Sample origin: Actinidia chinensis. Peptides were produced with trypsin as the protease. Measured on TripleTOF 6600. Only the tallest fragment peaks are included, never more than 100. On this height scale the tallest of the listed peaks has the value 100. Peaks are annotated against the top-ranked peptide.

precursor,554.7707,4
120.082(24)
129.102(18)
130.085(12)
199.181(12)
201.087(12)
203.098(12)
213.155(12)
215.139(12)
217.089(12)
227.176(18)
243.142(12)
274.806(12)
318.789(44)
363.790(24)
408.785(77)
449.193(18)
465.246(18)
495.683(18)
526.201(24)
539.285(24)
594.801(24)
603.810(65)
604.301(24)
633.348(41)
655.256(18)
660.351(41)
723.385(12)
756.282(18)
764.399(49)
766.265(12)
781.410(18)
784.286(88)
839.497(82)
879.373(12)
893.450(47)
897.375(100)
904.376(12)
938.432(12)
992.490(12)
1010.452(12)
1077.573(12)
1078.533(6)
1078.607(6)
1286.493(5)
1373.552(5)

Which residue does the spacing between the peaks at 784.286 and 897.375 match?
Peak-to-peak difference 113.089; matches leucine or isoleucine (L/I), residue mass 113.084.

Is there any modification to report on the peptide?
Yes: carbamidomethylation on C3.

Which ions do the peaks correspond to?
633.348 y6, 764.399 y7 +M, 893.450 y8 +E, 1077.573 y10 +AI, 539.285 y10²⁺, 603.810 y11²⁺ +E, 660.351 y12²⁺ +I, 781.410 y14²⁺ +EL, 526.201 b4, 655.256 b5 +E, 784.286 b6 +E, 897.375 b7 +L, 449.193 b7²⁺, 1010.452 b8 +I, 129.102 y1-H2O, 130.085 y1-NH3, 594.801 y11-H2O²⁺, 879.373 b7-H2O, 199.181 LI-CO internal, 201.087 EA internal, 227.176 LI internal

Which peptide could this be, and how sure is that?
VHC[Carbamidomethyl]EEELIEAIEMATGEKK
Match confidence: 99%

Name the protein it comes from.
pyruvate decarboxylase (CEY00_Acc25802, A0A2R6PPS6), residues 548 to 566.

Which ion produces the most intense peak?
At m/z 897.375: b7, corresponding to the first 7 residues (VHCEEEL), charge 1+.

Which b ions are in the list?
b4, b5, b6, b7 and b8.

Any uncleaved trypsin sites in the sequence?
Yes: after K18 (1 in all).